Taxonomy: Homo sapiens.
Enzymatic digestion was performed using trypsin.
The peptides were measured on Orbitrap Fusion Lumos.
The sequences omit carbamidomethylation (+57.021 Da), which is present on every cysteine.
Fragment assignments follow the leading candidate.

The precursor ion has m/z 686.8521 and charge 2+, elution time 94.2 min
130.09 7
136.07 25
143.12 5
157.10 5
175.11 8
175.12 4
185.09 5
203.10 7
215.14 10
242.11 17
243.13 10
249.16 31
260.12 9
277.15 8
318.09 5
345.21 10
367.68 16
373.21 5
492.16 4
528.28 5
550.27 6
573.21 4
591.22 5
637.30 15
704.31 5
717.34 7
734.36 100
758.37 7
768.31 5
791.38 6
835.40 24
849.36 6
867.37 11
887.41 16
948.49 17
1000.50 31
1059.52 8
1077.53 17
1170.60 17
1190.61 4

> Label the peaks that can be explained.
130.09 y1-NH3 | 175.11 a2 | 185.09 b2-H2O | 203.10 b2 | 242.11 b3-H2O | 260.12 b3 | 277.15 y2-NH3 | 345.21 a4 | 373.21 b4 | 528.28 y4 | 758.37 y6 | 887.41 y7 | 1000.50 y8 | 1170.60 y10

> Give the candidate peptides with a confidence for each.
TTGIIETQ[Deamidated]FSFK (high)

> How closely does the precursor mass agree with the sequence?
Computed m/z 686.8534, giving -1.9 ppm error.

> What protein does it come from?
Guanine nucleotide-binding protein G(t) subunit alpha-1 (GNAT1, P11488), residues 177 to 188; the same sequence is also encoded elsewhere (other genes: 1).

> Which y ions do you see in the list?
y4, y6, y7, y8 and y10.

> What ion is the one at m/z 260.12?
m/z 260.12 represents b3, namely the first 3 residues (TTG), charge 1+.